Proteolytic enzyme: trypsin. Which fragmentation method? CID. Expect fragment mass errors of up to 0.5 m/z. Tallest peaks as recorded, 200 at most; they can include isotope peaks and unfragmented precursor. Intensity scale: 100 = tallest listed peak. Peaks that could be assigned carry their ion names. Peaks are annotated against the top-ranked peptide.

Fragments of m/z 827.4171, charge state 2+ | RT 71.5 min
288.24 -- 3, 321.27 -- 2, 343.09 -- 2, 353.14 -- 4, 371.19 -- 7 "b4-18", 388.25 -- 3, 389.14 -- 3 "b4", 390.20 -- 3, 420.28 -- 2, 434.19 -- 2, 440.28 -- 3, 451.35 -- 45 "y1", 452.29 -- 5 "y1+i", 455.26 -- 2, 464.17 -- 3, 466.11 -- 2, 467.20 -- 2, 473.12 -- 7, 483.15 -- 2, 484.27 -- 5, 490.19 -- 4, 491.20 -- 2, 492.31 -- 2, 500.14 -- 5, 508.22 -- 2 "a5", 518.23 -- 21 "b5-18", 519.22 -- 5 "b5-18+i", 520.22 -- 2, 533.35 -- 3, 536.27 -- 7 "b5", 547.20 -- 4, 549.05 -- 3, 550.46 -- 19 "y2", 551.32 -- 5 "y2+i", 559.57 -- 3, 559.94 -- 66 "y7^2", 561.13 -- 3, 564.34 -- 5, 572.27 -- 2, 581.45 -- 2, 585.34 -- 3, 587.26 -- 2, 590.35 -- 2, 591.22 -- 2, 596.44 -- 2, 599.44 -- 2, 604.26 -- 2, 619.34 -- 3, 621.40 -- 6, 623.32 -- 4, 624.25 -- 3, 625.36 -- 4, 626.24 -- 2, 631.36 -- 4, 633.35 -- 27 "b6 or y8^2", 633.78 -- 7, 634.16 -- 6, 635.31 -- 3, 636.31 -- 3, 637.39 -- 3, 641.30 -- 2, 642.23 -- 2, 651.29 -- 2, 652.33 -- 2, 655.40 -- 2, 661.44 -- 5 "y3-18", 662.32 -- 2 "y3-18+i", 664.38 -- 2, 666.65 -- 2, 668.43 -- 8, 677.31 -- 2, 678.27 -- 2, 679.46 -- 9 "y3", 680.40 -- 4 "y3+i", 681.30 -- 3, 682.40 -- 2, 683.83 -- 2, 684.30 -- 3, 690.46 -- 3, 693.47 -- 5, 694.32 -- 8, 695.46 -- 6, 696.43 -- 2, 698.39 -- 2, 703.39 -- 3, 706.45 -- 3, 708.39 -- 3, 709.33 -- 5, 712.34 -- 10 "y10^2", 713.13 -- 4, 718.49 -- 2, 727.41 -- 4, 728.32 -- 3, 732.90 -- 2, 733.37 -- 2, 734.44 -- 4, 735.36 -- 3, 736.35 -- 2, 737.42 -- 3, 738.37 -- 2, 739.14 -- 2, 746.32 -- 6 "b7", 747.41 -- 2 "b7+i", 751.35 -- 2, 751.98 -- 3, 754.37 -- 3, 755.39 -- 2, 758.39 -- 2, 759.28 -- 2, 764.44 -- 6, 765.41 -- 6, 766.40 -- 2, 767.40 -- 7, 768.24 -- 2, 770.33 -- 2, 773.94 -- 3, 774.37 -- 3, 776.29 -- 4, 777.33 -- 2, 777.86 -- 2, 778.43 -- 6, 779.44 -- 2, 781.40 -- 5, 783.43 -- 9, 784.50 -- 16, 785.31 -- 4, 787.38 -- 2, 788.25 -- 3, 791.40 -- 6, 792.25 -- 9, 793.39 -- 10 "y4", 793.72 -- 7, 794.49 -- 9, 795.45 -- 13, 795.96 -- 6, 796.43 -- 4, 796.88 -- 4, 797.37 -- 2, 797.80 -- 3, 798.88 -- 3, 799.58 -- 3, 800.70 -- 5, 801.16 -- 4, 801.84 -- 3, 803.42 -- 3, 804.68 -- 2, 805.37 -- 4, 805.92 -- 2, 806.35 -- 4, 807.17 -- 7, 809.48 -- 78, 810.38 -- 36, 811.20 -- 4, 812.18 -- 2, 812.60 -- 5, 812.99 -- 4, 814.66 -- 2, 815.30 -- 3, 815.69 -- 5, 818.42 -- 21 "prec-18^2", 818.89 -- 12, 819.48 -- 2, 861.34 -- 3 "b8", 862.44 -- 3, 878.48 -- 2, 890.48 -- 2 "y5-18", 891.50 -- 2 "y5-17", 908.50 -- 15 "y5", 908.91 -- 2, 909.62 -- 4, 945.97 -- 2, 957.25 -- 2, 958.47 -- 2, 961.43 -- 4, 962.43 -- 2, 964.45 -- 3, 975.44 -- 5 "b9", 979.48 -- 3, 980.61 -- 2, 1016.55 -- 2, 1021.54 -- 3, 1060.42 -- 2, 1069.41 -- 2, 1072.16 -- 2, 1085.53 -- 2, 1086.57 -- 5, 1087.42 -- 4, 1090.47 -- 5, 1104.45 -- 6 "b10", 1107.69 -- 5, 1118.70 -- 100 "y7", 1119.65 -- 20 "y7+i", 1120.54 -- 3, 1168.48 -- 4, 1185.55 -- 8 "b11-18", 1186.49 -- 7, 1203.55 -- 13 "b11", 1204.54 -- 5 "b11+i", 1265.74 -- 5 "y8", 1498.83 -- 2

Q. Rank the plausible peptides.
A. DDGTFPLDNEVK(tmtpro) [confident]